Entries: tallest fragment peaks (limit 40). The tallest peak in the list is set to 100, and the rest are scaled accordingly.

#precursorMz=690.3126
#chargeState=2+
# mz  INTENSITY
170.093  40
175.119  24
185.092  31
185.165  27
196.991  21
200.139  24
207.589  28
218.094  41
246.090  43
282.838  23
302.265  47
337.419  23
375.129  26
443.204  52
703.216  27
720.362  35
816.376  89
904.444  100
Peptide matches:
* NMETPSTSNVSGR (prob. 90%)
Calculated mass: 1378.6147 Da
Precursor error: -2.9 ppm
Explained intensity: 38%
Backbone bonds with an ion: 5 of 12
Protein: Retroelement silencing factor 1 (RESF1, Q9HCM1)
Residues: 631-643
Precursor neutral mass: 1378.611 Da
Assignments: y1 = 175.12; a2 = 218.09; b2 = 246.09; b3 = 375.13; y7 = 720.36; y9 = 904.44

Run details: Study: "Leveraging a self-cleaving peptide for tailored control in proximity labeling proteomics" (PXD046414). The specimen is from Homo sapiens. Experimental condition: material: cells; extract: streptavidin pull-down of biotinylated proteins. enzyme=trypsin. Instrument of acquisition: Q Exactive HF. Fragment peaks have been charge-reduced to 1+ wherever their charge could be determined.